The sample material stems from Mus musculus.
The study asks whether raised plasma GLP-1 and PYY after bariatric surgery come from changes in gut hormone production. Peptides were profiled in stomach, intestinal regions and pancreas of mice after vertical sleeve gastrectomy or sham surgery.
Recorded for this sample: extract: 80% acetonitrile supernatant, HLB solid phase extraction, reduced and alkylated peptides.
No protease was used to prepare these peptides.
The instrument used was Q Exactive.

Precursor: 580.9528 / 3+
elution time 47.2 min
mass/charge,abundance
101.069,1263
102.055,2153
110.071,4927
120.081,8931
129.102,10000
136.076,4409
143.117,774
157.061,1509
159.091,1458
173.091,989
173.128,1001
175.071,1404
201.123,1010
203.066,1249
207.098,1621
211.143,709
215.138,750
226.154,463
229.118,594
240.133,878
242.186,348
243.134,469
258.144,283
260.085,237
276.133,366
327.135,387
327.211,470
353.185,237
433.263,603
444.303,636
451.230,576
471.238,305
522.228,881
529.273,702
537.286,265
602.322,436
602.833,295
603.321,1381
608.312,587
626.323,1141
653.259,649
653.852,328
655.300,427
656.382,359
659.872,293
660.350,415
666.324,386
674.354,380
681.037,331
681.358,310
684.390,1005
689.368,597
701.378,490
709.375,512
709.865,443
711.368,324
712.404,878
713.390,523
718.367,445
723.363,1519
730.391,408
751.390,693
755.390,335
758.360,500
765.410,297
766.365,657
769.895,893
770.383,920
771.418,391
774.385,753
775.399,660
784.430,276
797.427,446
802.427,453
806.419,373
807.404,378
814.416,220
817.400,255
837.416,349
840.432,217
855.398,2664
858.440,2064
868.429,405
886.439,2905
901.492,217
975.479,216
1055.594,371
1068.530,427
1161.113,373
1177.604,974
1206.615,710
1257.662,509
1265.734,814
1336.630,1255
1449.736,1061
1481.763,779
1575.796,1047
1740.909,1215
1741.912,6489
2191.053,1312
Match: SDGLRPPYPTADHMLA [90%]
Mods: none | Molecular formula: C76H117N21O24S | Theoretical neutral mass: 1739.8301 Da | Intensity explained: 26% | Species: Mus musculus | Residues the ladder does not order: S1-D2, L4-R5, P7-Y8, T10-D12, H13-A16
Assigned peaks: imm H at 110.07, imm Y at 136.08, b8 at 886.44, y8 at 855.40, a8 at 858.44, a2 at 175.07, b2 at 203.07, b6 at 626.32, y14^2 at 769.90, PTADH internal at 522.23, y13 at 1481.76, b5 at 529.27, b6-18 at 608.31, y7 at 758.36, GLR internal at 327.21, b8-18 at 868.43, y4 at 471.24, b15-18^2 at 817.40, b7-18^2 at 353.19, b3 at 260.09